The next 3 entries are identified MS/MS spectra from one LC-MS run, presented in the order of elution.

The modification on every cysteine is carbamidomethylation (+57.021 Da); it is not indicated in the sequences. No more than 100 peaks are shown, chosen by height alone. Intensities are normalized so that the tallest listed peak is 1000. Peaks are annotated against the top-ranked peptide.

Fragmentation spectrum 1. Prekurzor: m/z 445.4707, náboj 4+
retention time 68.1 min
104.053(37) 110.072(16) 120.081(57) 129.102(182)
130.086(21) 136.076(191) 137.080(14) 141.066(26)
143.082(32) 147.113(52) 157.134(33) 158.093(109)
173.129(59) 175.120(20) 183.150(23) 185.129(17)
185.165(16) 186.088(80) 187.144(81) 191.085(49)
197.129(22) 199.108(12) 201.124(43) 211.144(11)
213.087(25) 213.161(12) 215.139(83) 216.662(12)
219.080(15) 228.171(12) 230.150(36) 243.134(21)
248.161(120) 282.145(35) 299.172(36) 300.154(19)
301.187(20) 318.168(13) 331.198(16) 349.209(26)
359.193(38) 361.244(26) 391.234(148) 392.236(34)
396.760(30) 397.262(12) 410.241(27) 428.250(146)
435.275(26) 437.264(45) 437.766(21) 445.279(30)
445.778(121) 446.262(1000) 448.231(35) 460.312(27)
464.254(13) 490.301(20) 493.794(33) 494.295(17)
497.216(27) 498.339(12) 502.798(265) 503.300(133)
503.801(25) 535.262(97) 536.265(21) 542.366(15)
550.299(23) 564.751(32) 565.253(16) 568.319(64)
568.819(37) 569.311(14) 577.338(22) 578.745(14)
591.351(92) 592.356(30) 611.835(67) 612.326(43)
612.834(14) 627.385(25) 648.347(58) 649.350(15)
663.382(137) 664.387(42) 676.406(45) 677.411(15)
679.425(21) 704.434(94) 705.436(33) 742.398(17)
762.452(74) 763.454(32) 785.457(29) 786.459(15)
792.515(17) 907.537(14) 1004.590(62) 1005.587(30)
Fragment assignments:
136.08	imm Y
129.10	y1-H2O+
248.16	y2+
120.08	imm F
147.11	y1+
230.15	y2-H2O+
460.31	y4+
497.22	b8++
361.24	y3+
130.09	y1-NH3+
110.07	imm H
137.08	imm Y iso1
578.75	b9++
Possible sequences:
1. KFTFHGDCYYVLTK, 99%
Modifications: only the fixed ones
Backbone bonds with an ion: 6 of 13
Neutral mass: 1777.854 Da
Further peaks fit a co-eluting peptide: NAITVPFK, 2+, precursor 445.26. Ions: b2+ 186.09, b3+ 299.17, y3+ 391.23, y4+ 490.30, y5+ 591.35, y6+ 704.43

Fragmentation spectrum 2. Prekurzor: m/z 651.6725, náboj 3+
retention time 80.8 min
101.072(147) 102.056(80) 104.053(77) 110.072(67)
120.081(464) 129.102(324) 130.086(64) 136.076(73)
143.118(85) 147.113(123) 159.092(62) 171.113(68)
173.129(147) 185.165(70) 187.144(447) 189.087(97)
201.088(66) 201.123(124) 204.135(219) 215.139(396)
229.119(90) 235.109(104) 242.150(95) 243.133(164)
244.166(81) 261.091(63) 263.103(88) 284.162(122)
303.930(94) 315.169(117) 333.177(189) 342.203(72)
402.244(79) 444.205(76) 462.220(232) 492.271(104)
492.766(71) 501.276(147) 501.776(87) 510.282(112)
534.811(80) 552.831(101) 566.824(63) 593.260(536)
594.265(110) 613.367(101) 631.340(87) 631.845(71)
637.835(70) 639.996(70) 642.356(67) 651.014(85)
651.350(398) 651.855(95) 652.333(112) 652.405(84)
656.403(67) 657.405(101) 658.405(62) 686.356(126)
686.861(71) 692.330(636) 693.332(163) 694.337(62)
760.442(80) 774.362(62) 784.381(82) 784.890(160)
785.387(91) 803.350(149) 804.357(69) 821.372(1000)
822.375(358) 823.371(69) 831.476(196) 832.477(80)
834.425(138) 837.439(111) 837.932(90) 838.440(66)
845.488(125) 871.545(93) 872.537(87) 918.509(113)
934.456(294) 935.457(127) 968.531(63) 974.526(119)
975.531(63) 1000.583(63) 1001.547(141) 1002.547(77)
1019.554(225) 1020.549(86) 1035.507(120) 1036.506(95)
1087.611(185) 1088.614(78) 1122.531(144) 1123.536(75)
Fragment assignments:
821.37	y7+
692.33	y6+
593.26	y5+
120.08	imm F
187.14	internal TI-CO
215.14	internal TI
822.38	y7+ iso1
129.10	b2++
934.46	y8+
462.22	y4+
1019.55	b9+
204.14	y2+
831.48	b7+
333.18	y3+
243.13	internal IE
693.33	y6+ iso1
101.07	imm Q
501.28	b9-H2O++
1122.53	y10+
1001.55	b9-H2O+
935.46	y8+ iso1
201.12	internal EV-CO
147.11	y1+
1035.51	y9+
315.17	y3-H2O+
918.51	b8+
510.28	b9++
594.27	y5+ iso1
235.11	internal DF-CO
613.37	b5+
189.09	internal ST
1036.51	y9+ iso1
242.15	internal LQ
229.12	internal EV
263.10	internal DF
501.78	b9-H2O++ iso1
631.34	b11++
1020.55	b9+ iso1
102.06	imm E
760.44	b6+
832.48	b7+ iso1
104.05	imm M
1002.55	b9-H2O+ iso1
444.21	y4-H2O+
1123.54	y10+ iso1
342.20	internal IEV
631.85	b11++ iso1
823.37	y7+ iso2
130.09	y1-NH3+
566.82	b10++
261.09	internal ME
694.34	y6+ iso2
Possible sequences:
1. KKLQDFASTIEVMEEGK, 99%
Modifications: none
Backbone bonds with an ion: 13 of 16
Neutral mass: 1951.996 Da

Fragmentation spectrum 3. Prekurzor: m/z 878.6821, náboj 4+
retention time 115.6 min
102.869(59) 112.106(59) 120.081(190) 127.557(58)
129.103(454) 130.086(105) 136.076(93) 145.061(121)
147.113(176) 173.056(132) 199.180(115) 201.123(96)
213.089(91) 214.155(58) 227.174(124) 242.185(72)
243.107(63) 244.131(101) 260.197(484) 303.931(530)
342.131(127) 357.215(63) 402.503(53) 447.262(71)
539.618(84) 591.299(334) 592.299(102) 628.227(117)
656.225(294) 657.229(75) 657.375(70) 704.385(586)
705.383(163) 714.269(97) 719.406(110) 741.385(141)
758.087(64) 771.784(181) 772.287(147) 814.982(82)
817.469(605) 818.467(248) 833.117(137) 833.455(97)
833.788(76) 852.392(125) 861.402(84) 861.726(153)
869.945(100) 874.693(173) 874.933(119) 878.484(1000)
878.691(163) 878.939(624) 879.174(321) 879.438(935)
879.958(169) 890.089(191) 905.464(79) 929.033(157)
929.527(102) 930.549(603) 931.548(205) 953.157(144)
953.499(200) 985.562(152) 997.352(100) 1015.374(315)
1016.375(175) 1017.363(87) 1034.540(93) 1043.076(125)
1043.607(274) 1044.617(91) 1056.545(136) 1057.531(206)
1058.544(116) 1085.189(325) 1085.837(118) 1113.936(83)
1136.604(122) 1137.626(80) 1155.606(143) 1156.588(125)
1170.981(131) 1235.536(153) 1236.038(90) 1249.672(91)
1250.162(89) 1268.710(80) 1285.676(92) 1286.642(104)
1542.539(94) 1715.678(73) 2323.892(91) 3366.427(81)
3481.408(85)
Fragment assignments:
817.47	y7+
930.55	y8+
704.39	y6+
260.20	y2+
129.10	y1-H2O+
591.30	y5+
1015.37	b10+
656.23	b7+
818.47	y7+ iso1
931.55	y8+ iso1
120.08	imm F
771.78	b15++
147.11	y1+
1016.38	b10+ iso1
705.38	y6+ iso1
929.03	y16++
985.56	y17++
772.29	b15++ iso1
833.12	y22+++
173.06	b2+
1170.98	b22++
342.13	internal PED
1043.08	y18++
227.17	internal IL
145.06	a2+
199.18	internal IL-CO
719.41	y19+++
130.09	y1-NH3+
929.53	y16++ iso1
592.30	y5+ iso1
244.13	internal KD
997.35	b10-H2O+
714.27	b14++
833.46	y22+++ iso1
201.12	internal IS
1542.54	b15+
213.09	internal PD
814.98	y14++
833.79	y22+++ iso2
657.23	b7+ iso1
242.19	y2-H2O+
657.38	y17+++
357.22	y3-H2O+
Possible sequences:
1. DGSGDSHPDFPEDADIDLKDVDKILLISEDLK, 90%
Modifications: none
Backbone bonds with an ion: 15 of 31
Neutral mass: 3510.699 Da

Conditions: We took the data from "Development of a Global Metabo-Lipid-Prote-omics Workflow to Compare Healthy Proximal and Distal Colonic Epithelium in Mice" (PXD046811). Species: Mus musculus. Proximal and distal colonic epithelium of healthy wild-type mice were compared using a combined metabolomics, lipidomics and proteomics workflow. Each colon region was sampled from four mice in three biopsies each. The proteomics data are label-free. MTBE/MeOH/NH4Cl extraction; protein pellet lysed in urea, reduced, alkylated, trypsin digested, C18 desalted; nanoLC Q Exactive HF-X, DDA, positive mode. Sample details: genotype: wild type; health: healthy. Enzyme used for proteolysis: trypsin. MS2 spectra: HCD, acquired on Q Exactive HF-X.